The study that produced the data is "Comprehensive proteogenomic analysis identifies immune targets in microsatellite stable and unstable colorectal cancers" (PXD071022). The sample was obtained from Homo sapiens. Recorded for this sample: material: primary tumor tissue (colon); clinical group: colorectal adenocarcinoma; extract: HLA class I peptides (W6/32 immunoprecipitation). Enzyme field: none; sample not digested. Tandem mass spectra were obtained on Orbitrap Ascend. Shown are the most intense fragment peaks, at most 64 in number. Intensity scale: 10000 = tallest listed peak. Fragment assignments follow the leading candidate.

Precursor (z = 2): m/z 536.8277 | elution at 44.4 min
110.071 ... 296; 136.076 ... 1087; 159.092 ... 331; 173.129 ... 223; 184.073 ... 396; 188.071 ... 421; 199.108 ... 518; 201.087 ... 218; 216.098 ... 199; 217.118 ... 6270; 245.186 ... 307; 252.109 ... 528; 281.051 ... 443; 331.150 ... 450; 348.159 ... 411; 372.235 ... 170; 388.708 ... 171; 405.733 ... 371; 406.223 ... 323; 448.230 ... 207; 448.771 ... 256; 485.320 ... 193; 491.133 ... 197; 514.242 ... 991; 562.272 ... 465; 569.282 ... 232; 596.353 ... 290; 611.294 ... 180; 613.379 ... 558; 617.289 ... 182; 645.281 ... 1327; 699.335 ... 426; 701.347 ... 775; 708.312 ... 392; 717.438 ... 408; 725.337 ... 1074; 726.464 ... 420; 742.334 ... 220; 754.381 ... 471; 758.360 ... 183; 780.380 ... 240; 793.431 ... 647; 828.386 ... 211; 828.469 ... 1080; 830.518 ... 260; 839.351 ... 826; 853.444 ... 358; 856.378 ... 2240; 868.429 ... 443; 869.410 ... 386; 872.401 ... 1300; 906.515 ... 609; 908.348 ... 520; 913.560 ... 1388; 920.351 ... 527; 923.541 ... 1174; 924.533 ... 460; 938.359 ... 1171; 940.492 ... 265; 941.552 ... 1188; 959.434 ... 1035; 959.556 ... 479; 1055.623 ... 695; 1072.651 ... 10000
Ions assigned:
1072.651	precursor
913.560	a8
941.552	b8
923.541	b8-H2O
828.469	b7
613.379	b5
924.533	b8-NH3
405.733	b7-H2O²⁺
406.223	b7-NH3²⁺
245.186	y2
596.353	b5-NH3
485.320	b4
372.235	b3
Proposed peptide: RSKLQSQLL, 90%
Mods: none | Formula: C46H85N15O14 | Monoisotopic mass: 1071.6400 Da | Precursor mass error: +0.7 ppm | Intensity explained: 35% | Bonds covered: 5 of 8 | Precursor neutral mass: 1071.641 Da